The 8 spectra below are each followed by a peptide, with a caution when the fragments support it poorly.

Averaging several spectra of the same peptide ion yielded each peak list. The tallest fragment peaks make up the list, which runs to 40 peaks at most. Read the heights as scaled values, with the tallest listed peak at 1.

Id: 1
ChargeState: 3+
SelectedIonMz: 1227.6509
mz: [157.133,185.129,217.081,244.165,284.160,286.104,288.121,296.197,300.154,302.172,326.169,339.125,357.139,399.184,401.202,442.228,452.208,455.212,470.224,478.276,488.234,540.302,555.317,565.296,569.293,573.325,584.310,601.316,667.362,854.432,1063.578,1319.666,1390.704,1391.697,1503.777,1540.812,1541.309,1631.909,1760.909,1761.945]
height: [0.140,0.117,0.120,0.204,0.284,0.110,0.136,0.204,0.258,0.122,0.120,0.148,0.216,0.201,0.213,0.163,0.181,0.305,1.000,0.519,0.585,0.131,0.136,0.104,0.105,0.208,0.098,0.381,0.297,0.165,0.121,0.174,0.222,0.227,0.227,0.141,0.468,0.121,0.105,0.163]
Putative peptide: IADTSLPLDELVADPVTAVEKLAQQEGQTGLPHPK - 90%
Modified residues: none | Chemical formula: C162H266N42O55 | Calculated mass: 3679.9309 Da | Order not shown by the fragments: I1-A2, P7-V19, E20-K21, Q24-L31, P32-H33, P34-K35
Peaks accounted for: a(2) at 157.133 | b(2) at 185.129 | internal DT at 217.081 | y(2) at 244.165 | internal TSL-H2O at 284.160 | internal ADT at 288.121 | b(3) at 300.154 | internal TSL at 302.172 | internal PLD at 326.169 | b(4) at 401.202 | internal PLDE at 455.212 | b(5)-H2O at 470.224 | y(4) at 478.276 | b(5) at 488.234 | a(6) at 573.325 | b(6) at 601.316 | internal PLDELV at 667.362 | y(12) at 1319.666 | y(13) at 1390.704 | y(13) M+1 at 1391.697 | y(14) at 1503.777 | y(29)++ at 1540.812 | y(29)++ M+1 at 1541.309 | y(16) at 1760.909

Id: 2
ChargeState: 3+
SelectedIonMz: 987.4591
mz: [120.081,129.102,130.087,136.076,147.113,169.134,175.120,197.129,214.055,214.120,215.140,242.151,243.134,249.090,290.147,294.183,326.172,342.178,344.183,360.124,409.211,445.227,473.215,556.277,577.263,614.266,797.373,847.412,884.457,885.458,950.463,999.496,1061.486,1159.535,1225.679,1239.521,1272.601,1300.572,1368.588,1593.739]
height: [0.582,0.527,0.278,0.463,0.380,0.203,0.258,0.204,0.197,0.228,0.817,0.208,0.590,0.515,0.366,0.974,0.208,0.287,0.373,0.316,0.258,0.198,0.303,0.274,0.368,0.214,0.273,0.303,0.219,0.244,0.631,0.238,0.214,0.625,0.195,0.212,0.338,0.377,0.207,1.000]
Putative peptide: IETM[Oxidation]FSAMQNVVPSHLC[Carbamidomethyl]DTNLFDFK - 55% / IETMFSAM[Oxidation]QNVVPSHLC[Carbamidomethyl]DTNLFDFK - 35%
Too few site-determining ions to place the modification firmly.
Peaks accounted for (first sequence): F immonium at 120.081 | y(1)-H2O at 129.102 | y(1)-NH3 at 130.087 | y(1) at 147.113 | internal VP-CO at 169.134 | internal VP at 197.129 | internal NV at 214.120 | a(2) at 215.140 | b(2) at 243.134 | internal TM[Oxidation] at 249.090 | y(2) at 294.183 | b(3)-H2O at 326.172 | internal QNV at 342.178 | b(3) at 344.183 | y(3) at 409.211 | b(4)-H2O at 473.215 | y(4) at 556.277 | y(13)++ at 797.373 | y(7) at 884.457 | y(7) M+1 at 885.458 | y(8) at 999.496 | y(9) at 1159.535 | y(10) at 1272.601 | y(22)-NH3++ at 1300.572 | y(13) at 1593.739

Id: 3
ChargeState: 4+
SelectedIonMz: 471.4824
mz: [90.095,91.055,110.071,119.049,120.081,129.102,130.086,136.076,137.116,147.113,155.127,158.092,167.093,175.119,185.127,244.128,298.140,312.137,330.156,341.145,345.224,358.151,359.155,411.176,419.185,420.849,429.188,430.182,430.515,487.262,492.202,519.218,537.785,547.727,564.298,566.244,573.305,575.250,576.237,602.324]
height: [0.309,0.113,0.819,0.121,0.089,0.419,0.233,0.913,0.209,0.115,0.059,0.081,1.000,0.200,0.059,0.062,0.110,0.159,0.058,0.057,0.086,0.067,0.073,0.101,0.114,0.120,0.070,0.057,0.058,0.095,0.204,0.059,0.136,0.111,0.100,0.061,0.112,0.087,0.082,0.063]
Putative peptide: KDDICYATTNRQEAVR - 99%
Modified residues: none | Chemical formula: C77H127N25O28S | Calculated mass: 1881.9003 Da | Order not shown by the fragments: K1-D2, I4-C5, T9-R11, Q12-E13, A14-V15
Peaks accounted for: Y immonium at 136.076 | y(1)-NH3 at 158.092 | y(1) at 175.119 | b(2) at 244.128 | b(3)-H2O at 341.145 | y(3) at 345.224 | b(3) at 359.155 | y(8)++ at 487.262 | y(9)++ at 537.785 | y(10)-H2O++ at 564.298 | y(10)++ at 573.305 | b(5) at 575.250 | y(5) at 602.324

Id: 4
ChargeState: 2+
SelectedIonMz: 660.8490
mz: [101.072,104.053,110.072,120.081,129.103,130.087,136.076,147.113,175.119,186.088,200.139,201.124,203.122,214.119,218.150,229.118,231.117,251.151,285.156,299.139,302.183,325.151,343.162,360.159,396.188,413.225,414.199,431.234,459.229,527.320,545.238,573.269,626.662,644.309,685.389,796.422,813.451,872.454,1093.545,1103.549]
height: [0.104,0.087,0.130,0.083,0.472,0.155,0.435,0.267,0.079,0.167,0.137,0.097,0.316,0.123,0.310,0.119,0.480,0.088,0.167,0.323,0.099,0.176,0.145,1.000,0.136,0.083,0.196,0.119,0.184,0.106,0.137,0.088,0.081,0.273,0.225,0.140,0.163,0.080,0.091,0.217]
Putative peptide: IIRNTNFEDAK - 60%
Peaks accounted for: F immonium at 120.081 | y(1)-H2O at 129.103 | y(1)-NH3 at 130.087 | y(1) at 147.113 | y(2)-H2O at 200.139 | y(2)-NH3 at 201.124 | y(2) at 218.150 | b(9) at 1103.549

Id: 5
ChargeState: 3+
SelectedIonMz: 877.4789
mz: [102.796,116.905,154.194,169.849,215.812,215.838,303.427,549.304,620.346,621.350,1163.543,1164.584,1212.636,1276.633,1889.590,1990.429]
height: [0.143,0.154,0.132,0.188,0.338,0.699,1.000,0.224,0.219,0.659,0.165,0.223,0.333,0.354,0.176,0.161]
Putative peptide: INPHIAITPVNALLDDAELAAM[Oxidation]IAK - 60%
Peaks accounted for: y(5) at 549.304 | y(6) at 620.346 | b(12)++ at 621.350 | y(11) at 1163.543 | y(12)-CH4SO at 1212.636 | y(12) at 1276.633

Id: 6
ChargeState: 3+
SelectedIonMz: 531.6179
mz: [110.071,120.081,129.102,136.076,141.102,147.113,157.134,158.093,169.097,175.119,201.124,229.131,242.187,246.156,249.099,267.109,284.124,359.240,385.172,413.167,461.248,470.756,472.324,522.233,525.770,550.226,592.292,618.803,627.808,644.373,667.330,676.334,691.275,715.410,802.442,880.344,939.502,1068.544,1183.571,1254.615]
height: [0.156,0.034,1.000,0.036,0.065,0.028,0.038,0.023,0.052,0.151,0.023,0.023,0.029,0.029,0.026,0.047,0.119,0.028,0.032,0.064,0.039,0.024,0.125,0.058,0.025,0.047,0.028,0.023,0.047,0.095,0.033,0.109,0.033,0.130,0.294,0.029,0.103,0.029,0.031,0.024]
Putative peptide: IKPADEHSAGDIIAR - 99%
Modified residues: none | Chemical formula: C68H113N21O23 | Calculated mass: 1591.8318 Da | Order not shown by the fragments: I1-K2, G10-D11
Peaks accounted for: H immonium at 110.071 | internal PA-CO at 141.102 | y(1)-NH3 at 158.093 | internal PA at 169.097 | y(1) at 175.119 | y(2)-NH3 at 229.131 | b(2) at 242.187 | y(2) at 246.156 | internal EH-H2O at 249.099 | internal EH at 267.109 | internal PAD at 284.124 | y(3) at 359.240 | internal PADE at 413.167 | y(9)-H2O++ at 461.248 | y(4) at 472.324 | y(10)-H2O++ at 525.770 | internal PADEH at 550.226 | y(11)++ at 592.292 | y(12)-H2O++ at 618.803 | y(12)++ at 627.808 | y(6) at 644.373 | y(13)-H2O++ at 667.330 | y(13)++ at 676.334 | y(7) at 715.410 | y(8) at 802.442 | y(9) at 939.502 | y(10) at 1068.544 | y(11) at 1183.571 | y(12) at 1254.615

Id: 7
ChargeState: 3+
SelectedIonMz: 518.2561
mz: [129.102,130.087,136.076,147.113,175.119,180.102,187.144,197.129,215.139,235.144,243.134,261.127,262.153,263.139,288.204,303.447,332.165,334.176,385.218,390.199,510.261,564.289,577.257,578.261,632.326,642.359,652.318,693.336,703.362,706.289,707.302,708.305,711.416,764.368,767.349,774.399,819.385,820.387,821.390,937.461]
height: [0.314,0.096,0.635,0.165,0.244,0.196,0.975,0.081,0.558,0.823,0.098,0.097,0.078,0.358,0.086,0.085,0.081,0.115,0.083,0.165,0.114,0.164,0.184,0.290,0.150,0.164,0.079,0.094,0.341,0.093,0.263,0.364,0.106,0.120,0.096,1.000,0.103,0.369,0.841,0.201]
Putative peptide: IRSVGEM[Oxidation]AENQFR - 90%
Modified residues: oxidation on M7 | Chemical formula: C64H105N21O22S | Calculated mass: 1551.7464 Da | Order not shown by the fragments: I1-E6, N10-F12
Peaks accounted for: y(1) at 175.119 | y(4) at 564.289 | b(6) at 642.359 | y(5) at 693.336 | y(6) at 764.368

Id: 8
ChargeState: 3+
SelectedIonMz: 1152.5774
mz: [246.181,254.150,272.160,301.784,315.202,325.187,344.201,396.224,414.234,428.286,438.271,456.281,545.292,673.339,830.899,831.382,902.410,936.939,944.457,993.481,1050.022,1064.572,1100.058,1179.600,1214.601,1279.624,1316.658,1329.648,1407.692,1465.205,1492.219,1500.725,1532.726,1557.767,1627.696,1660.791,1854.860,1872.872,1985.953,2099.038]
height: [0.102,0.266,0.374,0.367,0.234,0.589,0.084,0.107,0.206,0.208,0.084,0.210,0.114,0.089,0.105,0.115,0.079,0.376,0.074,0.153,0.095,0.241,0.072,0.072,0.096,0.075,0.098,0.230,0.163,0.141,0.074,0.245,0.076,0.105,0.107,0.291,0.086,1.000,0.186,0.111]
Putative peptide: IASAIADGVTETEVLLPDGASEHDYSLRPSDVK - 99%
Modified residues: none | Chemical formula: C149H239N39O55 | Calculated mass: 3454.7104 Da | Order not shown by the fragments: I1-S3, A4-I5, G8-V9, T10-E11, T12-V14, P17-D18, G19-A20, S21-E22, Y25-R28, P29-D31, V32-K33
Peaks accounted for: y(2) at 246.181 | b(3)-H2O at 254.150 | b(3) at 272.160 | b(4)-H2O at 325.187 | a(5) at 428.286 | b(5)-H2O at 438.271 | b(5) at 456.281 | y(5) at 545.292 | y(15)++ at 830.899 | y(17)++ at 936.939 | y(18)++ at 993.481 | y(19)++ at 1050.022 | y(9) at 1064.572 | y(10) at 1179.600 | y(22)++ at 1214.601 | y(11) at 1316.658 | y(24)++ at 1329.648 | y(26)++ at 1407.692 | y(27)++ at 1465.205 | y(28)-NH3++ at 1492.219 | y(28)++ at 1500.725 | y(13) at 1532.726 | y(15) at 1660.791 | y(17)-H2O at 1854.860 | y(17) at 1872.872 | y(18) at 1985.953 | y(19) at 2099.038

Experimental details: Taxonomy: Escherichia coli. Fragmentation type: HCD.